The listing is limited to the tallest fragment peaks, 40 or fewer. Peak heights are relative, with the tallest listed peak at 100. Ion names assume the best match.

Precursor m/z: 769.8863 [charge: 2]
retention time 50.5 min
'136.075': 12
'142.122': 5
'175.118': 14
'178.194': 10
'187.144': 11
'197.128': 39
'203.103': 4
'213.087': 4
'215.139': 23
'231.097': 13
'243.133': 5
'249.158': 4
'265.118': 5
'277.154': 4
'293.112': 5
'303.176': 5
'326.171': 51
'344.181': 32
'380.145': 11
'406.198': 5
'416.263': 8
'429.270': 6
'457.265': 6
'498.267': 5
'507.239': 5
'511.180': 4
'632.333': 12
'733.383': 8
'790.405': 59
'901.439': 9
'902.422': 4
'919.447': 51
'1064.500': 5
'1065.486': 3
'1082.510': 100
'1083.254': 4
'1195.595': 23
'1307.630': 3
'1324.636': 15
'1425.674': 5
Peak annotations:
175.118	y1 +R
303.176	y2 +Q
416.263	y3 +I
632.333	y5 +SE
733.383	y6 +T
790.405	y7 +G
919.447	y8 +E
1082.510	y9 +Y
1195.595	y10 +I
1324.636	y11 +E
1425.674	y12 +T
215.139	b2 +IT
344.181	b3 +E
457.265	b4 +I
901.439	y8-H2O
902.422	y8-NH3
1064.500	y9-H2O
1065.486	y9-NH3
197.128	b2-H2O
326.171	b3-H2O
187.144	a2
429.270	a4
203.103	internal TE-CO
213.087	internal TE-H2O
231.097	internal TE
243.133	internal EI
249.158	internal IY-CO
265.118	internal YE-CO
277.154	internal IY
293.112	internal YE
406.198	internal EIY
136.075	Y immonium
ID: ITEIYEGTSEIQR [99%]
Formula: C66H107N17O25
Monoisotopic mass: 1537.7624 Da
Precursor error: -2.8 ppm
Matched intensity: 92%
Protein match: Short-chain specific acyl-CoA dehydrogenase, mitochondrial (ACADS, P16219)
Position in protein: 387-399
Organism: Homo sapiens
Neutral mass: 1537.758 Da
Residues the ladder does not order: S9-E10

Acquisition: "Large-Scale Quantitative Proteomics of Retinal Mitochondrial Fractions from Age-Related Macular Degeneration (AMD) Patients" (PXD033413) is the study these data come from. Derived from Homo sapiens. The sample: material: retinal pigment epithelium, organelle-enriched fraction; clinical group: early AMD (Minnesota Grading System stage 2). Protease: trypsin. Instrument = Orbitrap Fusion Lumos.